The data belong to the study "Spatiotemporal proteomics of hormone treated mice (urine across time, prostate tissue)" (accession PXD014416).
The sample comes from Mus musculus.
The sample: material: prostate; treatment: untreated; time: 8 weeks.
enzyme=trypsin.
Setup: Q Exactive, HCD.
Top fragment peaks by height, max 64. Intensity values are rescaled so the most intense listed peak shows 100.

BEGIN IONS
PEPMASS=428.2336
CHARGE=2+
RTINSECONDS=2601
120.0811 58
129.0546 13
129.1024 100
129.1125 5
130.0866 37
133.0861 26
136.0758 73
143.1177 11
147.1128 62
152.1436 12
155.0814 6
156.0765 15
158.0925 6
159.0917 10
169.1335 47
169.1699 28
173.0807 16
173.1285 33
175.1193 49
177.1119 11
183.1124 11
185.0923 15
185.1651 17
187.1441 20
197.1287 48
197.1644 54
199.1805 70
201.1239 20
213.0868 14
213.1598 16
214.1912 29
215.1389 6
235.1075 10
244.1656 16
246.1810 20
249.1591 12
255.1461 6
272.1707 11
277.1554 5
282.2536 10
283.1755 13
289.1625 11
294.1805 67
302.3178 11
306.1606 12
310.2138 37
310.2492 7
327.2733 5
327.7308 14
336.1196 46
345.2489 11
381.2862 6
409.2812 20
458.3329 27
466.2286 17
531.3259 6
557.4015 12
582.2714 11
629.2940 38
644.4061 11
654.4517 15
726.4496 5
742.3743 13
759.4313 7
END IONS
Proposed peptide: ILYGDFK (confident, 99%)
Modifications: none
Precursor error: -1.4 ppm
Cleavages seen: 5 of 6
Annotation:
- Imm-F, 120.0811
- y1-H2O, 129.1024
- y1-NH3, 130.0866
- Imm-Y, 136.0758
- y1, 147.1128
- a2, 199.1805
- y2-NH3, 277.1554
- y2, 294.1805
- internal YGD, 336.1196
- y4, 466.2286
- y5, 629.2940
- y6, 742.3743